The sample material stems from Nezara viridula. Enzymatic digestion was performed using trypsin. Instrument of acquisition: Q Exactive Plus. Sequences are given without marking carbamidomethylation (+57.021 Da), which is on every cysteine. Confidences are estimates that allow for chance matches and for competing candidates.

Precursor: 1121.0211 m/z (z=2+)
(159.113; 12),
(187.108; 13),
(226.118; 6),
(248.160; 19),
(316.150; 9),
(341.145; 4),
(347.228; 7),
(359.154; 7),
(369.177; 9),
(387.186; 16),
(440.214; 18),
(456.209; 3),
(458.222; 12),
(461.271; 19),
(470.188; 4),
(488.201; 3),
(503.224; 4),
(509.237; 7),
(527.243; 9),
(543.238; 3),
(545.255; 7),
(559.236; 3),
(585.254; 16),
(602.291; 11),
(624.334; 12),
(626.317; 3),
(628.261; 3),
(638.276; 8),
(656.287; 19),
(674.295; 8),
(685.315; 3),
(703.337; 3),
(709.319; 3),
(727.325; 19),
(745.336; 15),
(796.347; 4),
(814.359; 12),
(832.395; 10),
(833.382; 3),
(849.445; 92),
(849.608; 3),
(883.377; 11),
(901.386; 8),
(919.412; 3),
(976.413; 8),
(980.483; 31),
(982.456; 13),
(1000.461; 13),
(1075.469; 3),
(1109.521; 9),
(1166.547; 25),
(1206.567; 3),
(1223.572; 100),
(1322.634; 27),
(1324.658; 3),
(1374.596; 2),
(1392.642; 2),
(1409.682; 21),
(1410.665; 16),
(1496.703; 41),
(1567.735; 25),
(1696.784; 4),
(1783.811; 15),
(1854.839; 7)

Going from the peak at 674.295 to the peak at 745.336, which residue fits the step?
With a residue mass of 71.037, alanine (A) matches the gap of 71.041.

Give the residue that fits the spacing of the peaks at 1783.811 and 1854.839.
The interval measures 71.028 and matches alanine (A), residue mass 71.037.

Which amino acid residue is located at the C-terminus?
Lysine, written K.

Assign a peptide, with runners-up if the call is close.
  SVEAASEASSVGGEMPQYNVTK, 0.99

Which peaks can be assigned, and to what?
159.113: a2; 187.108: b2; 226.118: PQ internal; 248.160: y2; 316.150: b3; 347.228: y3; 359.154: EAAS internal; 369.177: b4-18; 387.186: b4; 440.214: b5-18; 458.222: b5; 461.271: y4; 503.224: PQYN internal; 527.243: b6-18; 545.255: b6; 602.291: PQYNV internal; 624.334: y5; 656.287: b7-18; 674.295: b7; 703.337: PQYNVT internal; 727.325: b8-18; 745.336: b8; 814.359: b9-18; 849.445: y7; 901.386: b10-18; 980.483: y8; 1000.461: b11-18; 1109.521: y9; 1166.547: y10; 1223.572: y11; 1322.634: y12; 1374.596: b15-18; 1392.642: y13-17; 1409.682: y13; 1496.703: y14; 1567.735: y15; 1696.784: y16; 1783.811: y17; 1854.839: y18

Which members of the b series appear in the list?
b2, b3, b4, b5, b6, b7 and b8.

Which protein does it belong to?
Proline dehydrogenase (NEZAVI_LOCUS4461, A0A9P0E4N5), residues 183 to 204.

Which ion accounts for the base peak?
m/z 1223.572 corresponds to y11, i.e. the last 11 residues (GGEMPQYNVTK), charge 1+.